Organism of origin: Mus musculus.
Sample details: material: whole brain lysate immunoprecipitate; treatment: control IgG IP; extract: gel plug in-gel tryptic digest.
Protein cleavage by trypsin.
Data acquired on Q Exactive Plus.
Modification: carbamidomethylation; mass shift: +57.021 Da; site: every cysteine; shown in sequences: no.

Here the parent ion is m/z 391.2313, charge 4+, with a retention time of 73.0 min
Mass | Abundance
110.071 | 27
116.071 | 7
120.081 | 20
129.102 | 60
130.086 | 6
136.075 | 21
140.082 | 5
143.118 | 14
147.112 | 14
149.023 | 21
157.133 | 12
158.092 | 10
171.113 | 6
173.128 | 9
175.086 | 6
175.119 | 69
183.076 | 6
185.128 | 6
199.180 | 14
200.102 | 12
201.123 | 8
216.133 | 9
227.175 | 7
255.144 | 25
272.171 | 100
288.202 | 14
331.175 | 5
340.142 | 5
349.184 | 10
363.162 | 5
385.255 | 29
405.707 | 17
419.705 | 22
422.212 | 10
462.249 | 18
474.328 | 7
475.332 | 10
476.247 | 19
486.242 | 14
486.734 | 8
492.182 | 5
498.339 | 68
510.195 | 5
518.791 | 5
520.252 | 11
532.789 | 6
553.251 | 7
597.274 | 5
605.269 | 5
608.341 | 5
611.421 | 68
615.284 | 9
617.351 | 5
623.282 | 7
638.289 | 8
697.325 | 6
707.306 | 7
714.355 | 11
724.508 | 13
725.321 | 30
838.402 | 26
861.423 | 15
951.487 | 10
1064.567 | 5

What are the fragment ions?
175.12 y1 | 272.17 y2 | 385.26 y3 | 498.34 y4 | 611.42 y5 | 724.51 y6 | 617.35 y10^2 | 201.12 b2 | 838.40 b7 | 419.71 b7^2 | 951.49 b8 | 476.25 b8^2 | 1064.57 b9 | 532.79 b9^2 | 158.09 y1-17 | 255.14 y2-17 | 608.34 y10-18^2 | 173.13 a2 | 199.18 int II-28 | 216.13 int SK | 227.18 int II | 510.20 int EQDH | 110.07 imm H

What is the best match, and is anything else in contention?
ISKEQDHIIIIPR, almost certain, 99%